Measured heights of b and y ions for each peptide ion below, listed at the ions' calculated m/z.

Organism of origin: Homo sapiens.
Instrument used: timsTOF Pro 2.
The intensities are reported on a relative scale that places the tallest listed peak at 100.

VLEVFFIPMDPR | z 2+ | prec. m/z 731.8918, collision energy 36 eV
272.17 58 y2
342.20 58 b3
441.27 54 b4
615.29 79 y5
728.38 24 y6
735.41 37 b6
848.49 43 b7
875.44 100 y7
1022.51 28 y8
1121.58 25 y9
1250.62 28 y10

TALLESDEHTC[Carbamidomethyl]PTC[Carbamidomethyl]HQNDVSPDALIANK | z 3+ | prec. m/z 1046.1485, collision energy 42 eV
332.19 98 y3
445.28 79 y4
528.30 32 b5
558.36 60 y5
761.39 100 y14²⁺
808.34 44 b14²⁺
841.48 26 y8
876.87 97 b15²⁺
940.45 38 y17²⁺
1020.47 44 y18²⁺
1070.99 69 y19²⁺
1097.51 42 b10
1204.04 69 y21²⁺

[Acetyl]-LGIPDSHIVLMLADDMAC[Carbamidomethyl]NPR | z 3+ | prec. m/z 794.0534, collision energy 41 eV
272.17 64 y2
381.69 79 b7²⁺
386.21 60 y3
487.77 70 b9²⁺
544.31 99 b10²⁺
546.25 42 y4
581.75 67 y10²⁺
617.28 70 y5
625.32 53 b6
666.37 86 b12²⁺
748.32 91 y6
816.92 29 b15²⁺
863.35 52 y7
875.46 22 b8
878.42 82 y15²⁺
974.53 60 b9
978.38 100 y8
1027.98 71 y18²⁺
1049.41 90 y9
1084.52 45 y19²⁺
1162.50 92 y10
1218.66 64 b11
1293.54 5 y11
1406.62 44 y12
1505.69 20 y13

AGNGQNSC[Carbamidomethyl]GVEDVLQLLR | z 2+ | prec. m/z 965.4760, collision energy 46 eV
288.20 76 y2
529.35 100 y4
629.26 46 b7
642.43 61 y5
741.50 44 y6
856.53 26 y7
985.57 27 y8
1084.64 20 y9
1141.66 30 y10
1388.72 47 y12

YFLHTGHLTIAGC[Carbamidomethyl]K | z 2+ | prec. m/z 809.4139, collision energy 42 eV
307.14 12 y2
311.14 45 b2
364.16 36 y3
435.20 46 y4
548.29 36 y5
561.28 100 b4
649.33 55 y6
662.33 56 b5
719.35 42 b6
762.42 45 y7
856.41 20 b7
899.48 21 y8
956.50 69 y9
969.49 35 b8
1057.55 33 y10
1070.54 36 b9
1183.63 42 b10
1194.60 50 y11
1311.68 41 b12
1454.76 26 y13

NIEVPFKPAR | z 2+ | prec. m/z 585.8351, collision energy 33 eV
343.21 5 y3
357.18 39 b3
456.25 6 b4
471.30 14 y4
618.37 8 y5
715.42 100 y6
814.49 15 y7
828.46 6 b7
925.51 8 b8
943.54 21 y8
1056.62 7 y9

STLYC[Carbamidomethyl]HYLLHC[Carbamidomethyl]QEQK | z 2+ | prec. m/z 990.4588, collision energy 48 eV
465.23 77 b4
532.27 25 y4
692.30 39 y5
762.32 49 b6
829.36 50 y6
925.39 25 b7
1038.47 60 b8
1055.53 100 y8
1218.59 30 y9
1355.65 5 y10

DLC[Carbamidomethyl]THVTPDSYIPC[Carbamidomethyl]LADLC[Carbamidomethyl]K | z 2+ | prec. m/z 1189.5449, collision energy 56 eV
389.15 83 b3
420.23 46 y3
627.26 50 b5
726.32 52 b6
827.37 47 b7
976.46 59 y8
1039.45 44 b9
1126.48 100 b10
1289.55 71 b11
1402.63 33 b12
1551.72 37 y13

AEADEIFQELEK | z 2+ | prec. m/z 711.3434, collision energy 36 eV
387.15 37 b4
389.24 65 y3
516.19 44 b5
518.28 53 y4
629.28 20 b6
646.34 50 y5
776.35 20 b7
793.41 100 y6
906.49 19 y7
1035.54 55 y8
1146.53 21 b10
1150.56 56 y9
1221.60 40 y10
1275.57 35 b11
1350.64 9 y11

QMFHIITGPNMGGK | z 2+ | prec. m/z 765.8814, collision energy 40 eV
392.20 64 y4
407.17 23 b3
544.23 45 b4
603.29 30 y6
657.32 19 b5
660.31 100 y7
761.36 32 y8
770.40 12 b6
871.45 27 b7
874.45 56 y9
987.53 34 y10
1124.59 36 y11
1139.57 39 b10
1271.66 31 y12
1327.63 21 b12